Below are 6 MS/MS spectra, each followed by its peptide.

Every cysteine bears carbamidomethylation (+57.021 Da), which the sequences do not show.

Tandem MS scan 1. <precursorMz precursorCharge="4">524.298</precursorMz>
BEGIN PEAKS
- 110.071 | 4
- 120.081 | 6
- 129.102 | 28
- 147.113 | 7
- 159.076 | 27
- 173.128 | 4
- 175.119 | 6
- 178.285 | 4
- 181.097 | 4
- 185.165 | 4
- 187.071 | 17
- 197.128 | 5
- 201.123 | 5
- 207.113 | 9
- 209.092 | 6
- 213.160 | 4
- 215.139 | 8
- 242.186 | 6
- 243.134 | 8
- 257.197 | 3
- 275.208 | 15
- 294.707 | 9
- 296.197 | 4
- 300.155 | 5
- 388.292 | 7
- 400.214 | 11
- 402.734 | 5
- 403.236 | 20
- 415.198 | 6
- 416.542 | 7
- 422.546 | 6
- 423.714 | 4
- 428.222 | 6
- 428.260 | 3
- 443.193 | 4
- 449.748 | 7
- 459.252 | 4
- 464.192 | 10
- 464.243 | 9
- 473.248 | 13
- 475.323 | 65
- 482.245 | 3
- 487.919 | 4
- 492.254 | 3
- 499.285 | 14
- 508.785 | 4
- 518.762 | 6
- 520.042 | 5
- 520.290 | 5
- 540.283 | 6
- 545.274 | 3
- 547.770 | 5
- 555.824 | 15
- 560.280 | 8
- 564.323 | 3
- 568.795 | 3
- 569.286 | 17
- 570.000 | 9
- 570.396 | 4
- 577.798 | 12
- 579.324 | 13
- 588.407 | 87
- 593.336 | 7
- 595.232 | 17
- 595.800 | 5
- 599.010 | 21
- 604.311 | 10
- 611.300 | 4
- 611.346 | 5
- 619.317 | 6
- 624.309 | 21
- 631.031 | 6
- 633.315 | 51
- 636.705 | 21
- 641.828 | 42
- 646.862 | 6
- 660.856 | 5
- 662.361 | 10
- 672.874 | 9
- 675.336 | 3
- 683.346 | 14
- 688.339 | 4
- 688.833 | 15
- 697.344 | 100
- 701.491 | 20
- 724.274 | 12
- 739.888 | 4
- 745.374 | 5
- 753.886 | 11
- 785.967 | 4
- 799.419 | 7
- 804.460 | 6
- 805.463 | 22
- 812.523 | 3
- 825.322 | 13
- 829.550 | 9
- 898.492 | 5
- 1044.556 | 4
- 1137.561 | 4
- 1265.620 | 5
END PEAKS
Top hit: DALSHLRNETQQIISLKK (prob. 0.99)
Peak labels:
* 147.113 = y1
* 275.208 = y2
* 388.292 = y3
* 475.323 = y4
* 588.407 = y5
* 294.707 = y5++
* 701.491 = y6
* 829.550 = y7
* 785.967 = y13++
* 570.000 = y14+++
* 599.010 = y15+++
* 636.705 = y16+++
* 187.071 = b2
* 300.155 = b3
* 518.762 = b9++
* 1137.561 = b10
* 569.286 = b10++
* 1265.620 = b11
* 633.315 = b11++
* 422.546 = b11+++
* 697.344 = b12++
* 753.886 = b13++
* 129.102 = y1-H2O
* 257.197 = y2-H2O
* 570.396 = y5-H2O
* 812.523 = y7-NH3
* 619.317 = b6-H2O
* 560.280 = b10-H2O++
* 624.309 = b11-H2O++
* 688.339 = b12-H2O++
* 688.833 = b12-NH3++
* 745.374 = b13-NH3++
* 159.076 = a2
* 520.042 = parent-NH3++++
* 173.128 = internal LS-CO
* 201.123 = internal LS
* 242.186 = internal LK
* 110.071 = H immonium
* 520.290 = parent-NH3++++ 13C

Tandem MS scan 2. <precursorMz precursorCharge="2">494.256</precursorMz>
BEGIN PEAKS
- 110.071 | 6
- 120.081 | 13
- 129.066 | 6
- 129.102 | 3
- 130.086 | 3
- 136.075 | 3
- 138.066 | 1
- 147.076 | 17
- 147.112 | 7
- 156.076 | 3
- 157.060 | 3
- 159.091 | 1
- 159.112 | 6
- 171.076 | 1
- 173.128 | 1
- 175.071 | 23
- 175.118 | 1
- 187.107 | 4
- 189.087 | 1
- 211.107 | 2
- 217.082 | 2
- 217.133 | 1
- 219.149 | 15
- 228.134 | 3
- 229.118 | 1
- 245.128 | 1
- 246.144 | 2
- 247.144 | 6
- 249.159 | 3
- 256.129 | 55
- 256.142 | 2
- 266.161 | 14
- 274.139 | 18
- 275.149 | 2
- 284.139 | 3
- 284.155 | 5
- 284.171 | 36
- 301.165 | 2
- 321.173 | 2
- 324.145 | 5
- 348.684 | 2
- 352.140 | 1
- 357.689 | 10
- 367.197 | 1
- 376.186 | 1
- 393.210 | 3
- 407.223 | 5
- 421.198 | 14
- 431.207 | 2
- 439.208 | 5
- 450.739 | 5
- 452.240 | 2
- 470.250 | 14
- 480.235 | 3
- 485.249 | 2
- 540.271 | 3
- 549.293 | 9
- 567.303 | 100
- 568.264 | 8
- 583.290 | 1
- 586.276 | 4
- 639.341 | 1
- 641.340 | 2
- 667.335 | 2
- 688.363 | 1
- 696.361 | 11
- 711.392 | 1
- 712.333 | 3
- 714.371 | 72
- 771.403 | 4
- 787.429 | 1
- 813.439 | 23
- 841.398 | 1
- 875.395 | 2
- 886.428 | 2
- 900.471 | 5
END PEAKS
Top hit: SSVFPWHK (prob. 0.99)
Peak labels:
* 147.112 = y1
* 284.171 = y2
* 470.250 = y3
* 567.303 = y4
* 284.155 = y4++
* 714.371 = y5
* 357.689 = y5++
* 813.439 = y6
* 407.223 = y6++
* 900.471 = y7
* 450.739 = y7++
* 175.071 = b2
* 274.139 = b3
* 841.398 = b7
* 421.198 = b7++
* 129.102 = y1-H2O
* 130.086 = y1-NH3
* 266.161 = y2-H2O
* 452.240 = y3-H2O
* 549.293 = y4-H2O
* 157.060 = b2-H2O
* 256.129 = b3-H2O
* 147.076 = a2
* 246.144 = a3
* 485.249 = parent-H2O++
* 159.112 = internal SV-CO
* 187.107 = internal SV
* 217.133 = internal FP-CO
* 219.149 = internal VF-CO
* 245.128 = internal FP
* 247.144 = internal VF
* 256.142 = internal PW-CO
* 284.139 = internal PW
* 324.145 = internal WH
* 431.207 = internal FPW
* 568.264 = internal FPWH
* 110.071 = H immonium
* 120.081 = F immonium
* 159.091 = W immonium

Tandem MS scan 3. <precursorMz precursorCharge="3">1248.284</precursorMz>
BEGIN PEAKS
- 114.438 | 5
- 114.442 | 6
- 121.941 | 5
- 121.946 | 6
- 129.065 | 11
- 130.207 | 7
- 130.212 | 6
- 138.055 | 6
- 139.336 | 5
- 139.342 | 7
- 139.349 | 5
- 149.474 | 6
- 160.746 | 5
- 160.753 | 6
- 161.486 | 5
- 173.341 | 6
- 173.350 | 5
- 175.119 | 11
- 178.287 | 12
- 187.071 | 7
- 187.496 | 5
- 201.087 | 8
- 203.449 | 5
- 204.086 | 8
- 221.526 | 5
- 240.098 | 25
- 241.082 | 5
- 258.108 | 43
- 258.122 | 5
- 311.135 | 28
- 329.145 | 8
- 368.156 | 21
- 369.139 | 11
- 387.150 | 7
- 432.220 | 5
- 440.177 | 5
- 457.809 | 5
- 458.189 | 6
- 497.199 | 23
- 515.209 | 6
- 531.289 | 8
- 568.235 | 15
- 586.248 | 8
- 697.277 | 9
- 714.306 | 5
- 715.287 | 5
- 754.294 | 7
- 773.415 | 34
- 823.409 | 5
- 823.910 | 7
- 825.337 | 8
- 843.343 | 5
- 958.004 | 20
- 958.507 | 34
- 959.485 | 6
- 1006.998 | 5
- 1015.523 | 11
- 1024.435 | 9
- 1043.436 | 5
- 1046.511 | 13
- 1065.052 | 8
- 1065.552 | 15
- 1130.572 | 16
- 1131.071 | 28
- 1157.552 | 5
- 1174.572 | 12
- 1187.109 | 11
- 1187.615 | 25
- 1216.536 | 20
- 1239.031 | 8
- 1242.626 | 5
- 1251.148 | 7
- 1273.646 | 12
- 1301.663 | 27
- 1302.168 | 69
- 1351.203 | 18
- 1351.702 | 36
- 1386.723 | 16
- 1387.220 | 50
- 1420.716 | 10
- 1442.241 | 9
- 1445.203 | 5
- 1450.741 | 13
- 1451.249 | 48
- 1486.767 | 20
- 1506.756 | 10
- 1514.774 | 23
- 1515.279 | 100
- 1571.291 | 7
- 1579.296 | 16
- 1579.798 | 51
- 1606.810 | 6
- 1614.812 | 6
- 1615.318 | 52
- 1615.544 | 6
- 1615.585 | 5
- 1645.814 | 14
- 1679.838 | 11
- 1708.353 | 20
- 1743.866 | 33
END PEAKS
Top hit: EQAGEAEGAQAVTQLMVDRLPQFVQSADLEVQER (prob. 0.99)
Peak labels:
* 175.119 = y1
* 432.220 = y3
* 531.289 = y4
* 773.415 = y6
* 959.485 = y8
* 1046.511 = y9
* 1174.572 = y10
* 1273.646 = y11
* 1420.716 = y12
* 1645.814 = y14
* 823.409 = y14++
* 958.004 = y16++
* 1015.523 = y17++
* 1065.052 = y18++
* 1130.572 = y19++
* 1187.109 = y20++
* 1251.148 = y21++
* 1301.663 = y22++
* 1351.203 = y23++
* 1386.723 = y24++
* 1450.741 = y25++
* 1514.774 = y27++
* 1579.296 = y28++
* 1614.812 = y29++
* 258.108 = b2
* 329.145 = b3
* 515.209 = b5
* 586.248 = b6
* 715.287 = b7
* 843.343 = b9
* 1157.552 = y10-NH3
* 1006.998 = y17-NH3++
* 1442.241 = y25-NH3++
* 240.098 = b2-H2O
* 241.082 = b2-NH3
* 311.135 = b3-H2O
* 368.156 = b4-H2O
* 369.139 = b4-NH3
* 497.199 = b5-H2O
* 568.235 = b6-H2O
* 697.277 = b7-H2O
* 754.294 = b8-H2O
* 825.337 = b9-H2O
* 1024.435 = b11-H2O
* 129.065 = internal AG
* 187.071 = internal GE
* 201.087 = internal EA
* 387.150 = internal GEAE
* 823.910 = y14++ 13C
* 958.507 = y16++ 13C
* 1065.552 = y18++ 13C
* 1131.071 = y19++ 13C
* 1187.615 = y20++ 13C
* 1302.168 = y22++ 13C
* 1351.702 = y23++ 13C
* 1387.220 = y24++ 13C
* 1579.798 = y28++ 13C

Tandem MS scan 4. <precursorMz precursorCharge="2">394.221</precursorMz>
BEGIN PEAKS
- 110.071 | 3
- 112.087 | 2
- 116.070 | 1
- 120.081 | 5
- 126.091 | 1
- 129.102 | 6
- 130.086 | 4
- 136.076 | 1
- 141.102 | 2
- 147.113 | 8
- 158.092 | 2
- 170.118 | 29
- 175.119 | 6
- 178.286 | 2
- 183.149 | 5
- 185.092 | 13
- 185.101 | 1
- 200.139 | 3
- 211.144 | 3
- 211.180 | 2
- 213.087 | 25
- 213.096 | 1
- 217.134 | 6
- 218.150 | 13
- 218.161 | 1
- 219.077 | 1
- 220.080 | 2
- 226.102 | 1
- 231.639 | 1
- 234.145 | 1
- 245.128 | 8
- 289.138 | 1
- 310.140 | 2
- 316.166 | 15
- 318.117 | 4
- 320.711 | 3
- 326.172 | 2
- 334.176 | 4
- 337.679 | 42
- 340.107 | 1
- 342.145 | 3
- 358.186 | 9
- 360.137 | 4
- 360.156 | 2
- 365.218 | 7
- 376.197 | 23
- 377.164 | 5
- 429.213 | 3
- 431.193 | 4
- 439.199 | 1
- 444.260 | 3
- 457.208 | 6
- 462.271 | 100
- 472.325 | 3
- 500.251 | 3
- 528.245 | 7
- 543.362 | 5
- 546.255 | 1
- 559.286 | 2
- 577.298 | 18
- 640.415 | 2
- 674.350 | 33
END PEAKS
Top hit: LPDPFAK (prob. 0.99)
Peak labels:
* 147.113 = y1
* 218.150 = y2
* 365.218 = y3
* 462.271 = y4
* 231.639 = y4++
* 577.298 = y5
* 674.350 = y6
* 337.679 = y6++
* 211.144 = b2
* 326.172 = b3
* 129.102 = y1-H2O
* 130.086 = y1-NH3
* 200.139 = y2-H2O
* 444.260 = y4-H2O
* 559.286 = y5-H2O
* 183.149 = a2
* 185.092 = internal PD-CO
* 213.087 = internal PD
* 217.134 = internal PF-CO
* 245.128 = internal PF
* 310.140 = internal PDP
* 316.166 = internal PFA
* 360.156 = internal DPF
* 431.193 = internal DPFA
* 457.208 = internal PDPF
* 528.245 = internal PDPFA
* 120.081 = F immonium

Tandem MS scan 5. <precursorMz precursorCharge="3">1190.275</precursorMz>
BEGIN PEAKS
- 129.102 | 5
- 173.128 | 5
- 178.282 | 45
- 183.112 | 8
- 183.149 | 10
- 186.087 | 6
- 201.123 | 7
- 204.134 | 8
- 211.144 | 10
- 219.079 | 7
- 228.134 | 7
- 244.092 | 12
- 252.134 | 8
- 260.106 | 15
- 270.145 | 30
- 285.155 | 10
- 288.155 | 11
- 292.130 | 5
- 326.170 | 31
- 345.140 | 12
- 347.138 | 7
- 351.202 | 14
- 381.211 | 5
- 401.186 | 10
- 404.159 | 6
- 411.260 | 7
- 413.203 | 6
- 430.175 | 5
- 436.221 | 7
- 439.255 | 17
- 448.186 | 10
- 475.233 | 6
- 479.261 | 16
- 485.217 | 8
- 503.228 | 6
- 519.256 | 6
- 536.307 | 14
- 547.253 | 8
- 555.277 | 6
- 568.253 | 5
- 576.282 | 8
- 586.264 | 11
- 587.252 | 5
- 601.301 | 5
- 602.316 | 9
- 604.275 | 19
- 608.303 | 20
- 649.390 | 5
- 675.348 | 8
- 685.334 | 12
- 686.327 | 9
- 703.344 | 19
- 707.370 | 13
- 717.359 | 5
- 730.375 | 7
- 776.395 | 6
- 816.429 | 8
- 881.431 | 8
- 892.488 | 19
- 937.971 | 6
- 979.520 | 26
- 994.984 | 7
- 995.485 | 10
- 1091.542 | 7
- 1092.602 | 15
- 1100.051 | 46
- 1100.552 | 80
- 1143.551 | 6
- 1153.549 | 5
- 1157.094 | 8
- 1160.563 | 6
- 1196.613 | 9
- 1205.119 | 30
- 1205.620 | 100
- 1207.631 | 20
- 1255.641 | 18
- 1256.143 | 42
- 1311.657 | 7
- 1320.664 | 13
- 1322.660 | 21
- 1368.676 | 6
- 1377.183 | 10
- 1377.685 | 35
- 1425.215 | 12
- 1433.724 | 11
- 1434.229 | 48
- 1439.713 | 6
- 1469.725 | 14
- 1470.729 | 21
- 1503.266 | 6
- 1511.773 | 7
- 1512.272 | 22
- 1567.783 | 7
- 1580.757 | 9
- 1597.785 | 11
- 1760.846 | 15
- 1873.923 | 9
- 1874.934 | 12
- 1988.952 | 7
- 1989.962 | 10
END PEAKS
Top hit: VTSMQGVINETPLPIDLYQFDDISGKVEQFGK (prob. 0.90)
Peak labels:
* 204.134 = y2
* 351.202 = y3
* 479.261 = y4
* 608.303 = y5
* 707.370 = y6
* 892.488 = y8
* 979.520 = y9
* 1092.602 = y10
* 1207.631 = y11
* 1322.660 = y12
* 1469.725 = y13
* 1597.785 = y14
* 1760.846 = y15
* 1873.923 = y16
* 1988.952 = y17
* 994.984 = y17++
* 1100.051 = y19++
* 1205.119 = y21++
* 1255.641 = y22++
* 1377.183 = y24++
* 1433.724 = y25++
* 1511.773 = y27++
* 201.123 = b2
* 288.155 = b3
* 547.253 = b5
* 604.275 = b6
* 703.344 = b7
* 816.429 = b8
* 1160.563 = b11
* 129.102 = y1-H2O
* 1580.757 = y14-NH3
* 1091.542 = y19-NH3++
* 1196.613 = y21-NH3++
* 1311.657 = y23-NH3++
* 1368.676 = y24-NH3++
* 1425.215 = y25-NH3++
* 1503.266 = y27-NH3++
* 183.112 = b2-H2O
* 270.145 = b3-H2O
* 401.186 = b4-H2O
* 586.264 = b6-H2O
* 587.252 = b6-NH3
* 685.334 = b7-H2O
* 173.128 = a2
* 519.256 = a5
* 576.282 = a6
* 675.348 = a7
* 183.149 = internal PL-CO
* 186.087 = internal QG
* 211.144 = internal PL
* 219.079 = internal SM
* 228.134 = internal IN
* 244.092 = internal NE
* 260.106 = internal MQ
* 285.155 = internal QGV
* 292.130 = internal YQ
* 326.170 = internal PID
* 345.140 = internal NET
* 347.138 = internal SMQ
* 404.159 = internal SMQG
* 439.255 = internal LPID
* 448.186 = internal TSMQ
* 536.307 = internal PLPID
* 602.316 = internal PIDLY
* 649.390 = internal PLPIDL
* 730.375 = internal PIDLYQ
* 995.485 = y17++ 13C
* 1100.552 = y19++ 13C
* 1256.143 = y22++ 13C
* 1470.729 = y13 13C
* 1512.272 = y27++ 13C
* 1874.934 = y16 13C
* 1989.962 = y17 13C

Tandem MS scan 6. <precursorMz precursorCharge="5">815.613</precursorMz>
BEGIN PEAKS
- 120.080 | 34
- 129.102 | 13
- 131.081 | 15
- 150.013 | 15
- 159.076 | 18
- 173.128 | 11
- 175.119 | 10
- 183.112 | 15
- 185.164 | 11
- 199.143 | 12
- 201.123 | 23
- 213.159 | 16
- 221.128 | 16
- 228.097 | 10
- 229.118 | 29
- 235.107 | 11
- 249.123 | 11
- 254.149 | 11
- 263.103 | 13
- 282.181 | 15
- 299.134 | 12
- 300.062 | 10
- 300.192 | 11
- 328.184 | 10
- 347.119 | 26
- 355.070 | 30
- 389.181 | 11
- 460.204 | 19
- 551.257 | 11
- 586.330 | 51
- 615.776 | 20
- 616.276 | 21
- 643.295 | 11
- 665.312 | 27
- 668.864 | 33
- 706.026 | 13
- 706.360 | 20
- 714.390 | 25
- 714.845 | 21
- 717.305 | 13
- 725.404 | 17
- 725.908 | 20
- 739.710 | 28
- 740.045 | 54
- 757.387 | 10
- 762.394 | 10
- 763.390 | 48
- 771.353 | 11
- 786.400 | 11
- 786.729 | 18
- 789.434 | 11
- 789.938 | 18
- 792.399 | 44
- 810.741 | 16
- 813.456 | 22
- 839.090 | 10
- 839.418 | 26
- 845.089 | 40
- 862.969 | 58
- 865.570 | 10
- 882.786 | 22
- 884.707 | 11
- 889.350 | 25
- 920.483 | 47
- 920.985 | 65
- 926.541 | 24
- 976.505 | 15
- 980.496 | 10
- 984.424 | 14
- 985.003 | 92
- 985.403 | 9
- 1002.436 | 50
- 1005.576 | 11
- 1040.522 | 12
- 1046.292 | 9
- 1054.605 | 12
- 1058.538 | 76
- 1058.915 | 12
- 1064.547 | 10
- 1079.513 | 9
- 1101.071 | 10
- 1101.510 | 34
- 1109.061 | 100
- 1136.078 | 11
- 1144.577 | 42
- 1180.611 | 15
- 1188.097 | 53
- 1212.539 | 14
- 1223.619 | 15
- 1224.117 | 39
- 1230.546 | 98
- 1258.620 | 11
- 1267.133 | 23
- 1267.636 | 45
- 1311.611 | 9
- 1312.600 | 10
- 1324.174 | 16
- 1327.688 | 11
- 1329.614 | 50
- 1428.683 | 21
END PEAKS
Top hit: SSGDIQEGDLVEVVLSASATFEDFQIRPHALTVHSYR (prob. 0.99)
Peak labels:
* 175.119 = y1
* 762.394 = y6
* 1180.611 = y10
* 668.864 = y11++
* 725.404 = y12++
* 789.434 = y13++
* 862.969 = y14++
* 920.483 = y15++
* 985.003 = y16++
* 1058.538 = y17++
* 706.026 = y17+++
* 1109.061 = y18++
* 739.710 = y18+++
* 1144.577 = y19++
* 763.390 = y19+++
* 1188.097 = y20++
* 792.399 = y20+++
* 1223.619 = y21++
* 1267.133 = y22++
* 845.089 = y22+++
* 882.786 = y23+++
* 347.119 = b4
* 460.204 = b5
* 717.305 = b7
* 889.350 = b9
* 1002.436 = b10
* 1101.510 = b11
* 1230.546 = b12
* 1329.614 = b13
* 1428.683 = b14
* 1258.620 = y22-NH3++
* 984.424 = b10-H2O
* 985.403 = b10-NH3
* 1212.539 = b12-H2O
* 1311.611 = b13-H2O
* 1312.600 = b13-NH3
* 131.081 = internal SA-CO
* 159.076 = internal SA
* 173.128 = internal LS-CO
* 183.112 = internal LS-H2O
* 185.164 = internal LV-CO
* 199.143 = internal VV
* 201.123 = internal LS
* 213.159 = internal LV
* 221.128 = internal TF-CO
* 229.118 = internal DI
* 235.107 = internal DF-CO
* 249.123 = internal TF
* 263.103 = internal DF
* 282.181 = internal VLS-H2O
* 300.192 = internal VLS
* 328.184 = internal DLV
* 120.080 = F immonium
* 706.360 = y17+++ 13C
* 725.908 = y12++ 13C
* 740.045 = y18+++ 13C
* 789.938 = y13++ 13C
* 920.985 = y15++ 13C
* 1224.117 = y21++ 13C
* 1267.636 = y22++ 13C

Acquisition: Source organism: Homo sapiens. Digested with trypsin. MS2 spectra: HCD, acquired on Orbitrap Fusion Lumos.